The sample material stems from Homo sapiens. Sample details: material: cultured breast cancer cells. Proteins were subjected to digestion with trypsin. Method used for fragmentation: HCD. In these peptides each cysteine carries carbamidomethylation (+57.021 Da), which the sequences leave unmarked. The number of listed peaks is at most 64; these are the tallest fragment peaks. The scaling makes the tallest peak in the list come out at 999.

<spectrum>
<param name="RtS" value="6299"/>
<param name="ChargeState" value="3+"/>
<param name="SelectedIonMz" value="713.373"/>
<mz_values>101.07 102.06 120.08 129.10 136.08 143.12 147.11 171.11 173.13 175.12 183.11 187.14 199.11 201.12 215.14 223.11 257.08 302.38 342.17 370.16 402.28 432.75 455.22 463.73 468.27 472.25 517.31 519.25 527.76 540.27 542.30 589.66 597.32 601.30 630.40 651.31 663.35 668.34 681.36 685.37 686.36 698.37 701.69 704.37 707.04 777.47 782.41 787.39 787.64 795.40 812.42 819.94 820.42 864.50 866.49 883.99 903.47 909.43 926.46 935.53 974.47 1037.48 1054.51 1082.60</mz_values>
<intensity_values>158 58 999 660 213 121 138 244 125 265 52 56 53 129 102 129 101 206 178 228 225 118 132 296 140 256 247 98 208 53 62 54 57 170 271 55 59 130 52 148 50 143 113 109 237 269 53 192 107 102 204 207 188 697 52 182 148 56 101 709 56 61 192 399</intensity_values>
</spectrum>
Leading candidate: EQ[+0.9840]IKSLNNQFASFIDKVR, probability 70%; or EQIKSLNNQFASFIDKVR selected as M+1, probability 15%
Precursor neutral mass: 2137.097 Da
Peak labels for the first candidate:
101.07  Imm-Q
102.06  a1
120.08  Imm-F
173.13  internal SL-CO
175.12  y1
183.11  internal SL-H2O
201.12  internal SL
402.28  y3
432.75  y7(2+)
468.27  y8(2+)
517.31  y4
589.66  y15(3+)
597.32  y10-NH3(2+)
630.40  y5
777.47  y6
819.94  y14(2+)
864.50  y7
883.99  y15(2+)
935.53  y8
1082.60  y9